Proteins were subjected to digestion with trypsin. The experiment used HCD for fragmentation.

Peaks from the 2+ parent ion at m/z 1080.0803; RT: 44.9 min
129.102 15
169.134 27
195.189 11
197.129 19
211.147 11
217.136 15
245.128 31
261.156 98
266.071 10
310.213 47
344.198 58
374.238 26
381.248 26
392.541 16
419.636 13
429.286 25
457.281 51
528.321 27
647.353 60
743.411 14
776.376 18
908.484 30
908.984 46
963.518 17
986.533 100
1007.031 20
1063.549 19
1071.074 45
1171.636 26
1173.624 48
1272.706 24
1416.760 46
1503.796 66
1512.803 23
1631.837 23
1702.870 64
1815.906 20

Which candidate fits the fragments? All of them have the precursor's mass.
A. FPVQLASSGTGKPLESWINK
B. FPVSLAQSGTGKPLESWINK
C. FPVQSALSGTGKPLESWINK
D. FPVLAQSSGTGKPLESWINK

Select D (FPVLAQSSGTGKPLESWINK). How many b and y ions does each candidate match? 15 for A, 14 for B, 14 for C and 19 for D.

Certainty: 0.99
Marked peaks:
m/z 261.156: y2
m/z 374.238: y3
m/z 647.353: y5
m/z 986.533: y8
m/z 1171.636: y10
m/z 1272.706: y11
m/z 1416.760: y13
m/z 1503.796: y14
m/z 1631.837: y15
m/z 1702.870: y16
m/z 908.484: y17++
m/z 245.128: b2
m/z 344.198: b3
m/z 457.281: b4
m/z 528.321: b5
m/z 743.411: b7
m/z 1173.624: b12
m/z 1512.803: b15
m/z 1007.031: b19++
m/z 129.102: y1-H2O
m/z 217.136: a2
m/z 429.286: a4
m/z 1071.074: prec-H2O++
m/z 169.134: internal PV-CO
m/z 197.129: internal PV
m/z 310.213: internal PVL
m/z 381.248: internal PVLA
m/z 908.984: y17++ isotope